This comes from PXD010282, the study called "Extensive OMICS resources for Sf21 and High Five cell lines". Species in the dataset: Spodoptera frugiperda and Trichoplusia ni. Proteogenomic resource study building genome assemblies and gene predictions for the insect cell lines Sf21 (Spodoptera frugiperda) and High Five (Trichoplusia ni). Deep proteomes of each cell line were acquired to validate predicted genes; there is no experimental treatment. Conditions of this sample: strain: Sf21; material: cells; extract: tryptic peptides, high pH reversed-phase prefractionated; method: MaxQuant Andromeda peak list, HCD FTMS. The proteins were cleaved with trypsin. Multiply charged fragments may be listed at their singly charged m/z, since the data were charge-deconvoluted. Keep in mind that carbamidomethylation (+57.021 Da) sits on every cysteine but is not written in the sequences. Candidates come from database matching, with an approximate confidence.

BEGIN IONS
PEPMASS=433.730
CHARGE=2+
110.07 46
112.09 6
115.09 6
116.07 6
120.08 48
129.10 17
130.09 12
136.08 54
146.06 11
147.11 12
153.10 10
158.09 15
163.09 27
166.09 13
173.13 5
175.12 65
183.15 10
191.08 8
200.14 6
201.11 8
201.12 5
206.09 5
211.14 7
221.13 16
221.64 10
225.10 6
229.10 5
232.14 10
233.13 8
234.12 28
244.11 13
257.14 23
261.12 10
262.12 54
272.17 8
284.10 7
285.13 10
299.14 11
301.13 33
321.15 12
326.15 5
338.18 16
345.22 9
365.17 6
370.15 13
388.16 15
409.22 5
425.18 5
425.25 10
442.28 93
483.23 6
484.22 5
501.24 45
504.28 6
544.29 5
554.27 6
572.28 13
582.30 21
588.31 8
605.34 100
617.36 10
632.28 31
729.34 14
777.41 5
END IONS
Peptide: AW[+3.9949]YPLGR
Match probability: 0.90
Modified residues: oxidation to kynurenine on W2
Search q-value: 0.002
Measured neutral mass: 865.445 Da
Residues the ladder does not order: A1-W2
Labelled peaks:
imm(R-NH3): 112.09
imm(Y): 136.08
y1-NH3: 158.09
y1: 175.12
int PL-CO: 183.15
int PL: 211.14
y4^2: 221.64
y2: 232.14
int YP-CO: 233.13
a2: 234.12
b2-H2O: 244.11
int YP: 261.12
b2: 262.12
y3: 345.22
b3: 425.18
y4-NH3: 425.25
y4: 442.28
y5-NH3: 588.31
y5: 605.34